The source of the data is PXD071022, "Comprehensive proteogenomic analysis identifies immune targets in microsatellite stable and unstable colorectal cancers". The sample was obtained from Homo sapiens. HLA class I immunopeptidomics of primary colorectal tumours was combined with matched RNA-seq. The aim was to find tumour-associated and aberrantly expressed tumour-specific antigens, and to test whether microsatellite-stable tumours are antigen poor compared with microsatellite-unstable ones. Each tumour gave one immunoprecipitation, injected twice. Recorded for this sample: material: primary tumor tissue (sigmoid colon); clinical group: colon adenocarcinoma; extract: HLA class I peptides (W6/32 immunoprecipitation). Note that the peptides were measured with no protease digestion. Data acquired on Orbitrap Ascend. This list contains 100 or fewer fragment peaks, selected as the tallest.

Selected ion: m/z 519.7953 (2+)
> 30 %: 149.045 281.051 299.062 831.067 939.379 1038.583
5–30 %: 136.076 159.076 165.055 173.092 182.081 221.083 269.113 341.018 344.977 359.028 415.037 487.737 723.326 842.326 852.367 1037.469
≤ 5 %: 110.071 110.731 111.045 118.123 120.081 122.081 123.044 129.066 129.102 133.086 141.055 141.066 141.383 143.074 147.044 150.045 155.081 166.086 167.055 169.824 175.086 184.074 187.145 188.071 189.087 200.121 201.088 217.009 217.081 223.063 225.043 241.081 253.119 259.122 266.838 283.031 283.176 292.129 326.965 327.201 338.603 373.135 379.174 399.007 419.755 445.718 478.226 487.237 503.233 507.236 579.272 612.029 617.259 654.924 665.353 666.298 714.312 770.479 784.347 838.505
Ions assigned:
182.08: y1
269.11: y2
838.51: y7
419.76: y7^2
201.09: b2
770.48: b7
173.09: a2
1038.58: p
136.08: immonium Y
Peptide: AEKKVTLSY
Reliability: moderate
Precursor neutral mass: 1037.576 Da
Further peaks fit a co-eluting peptide: GEEGSARM(ox)W, charge 2, m/z 519.72; its peaks: b4 373.14, y4 579.27, y6 723.33, y7 852.37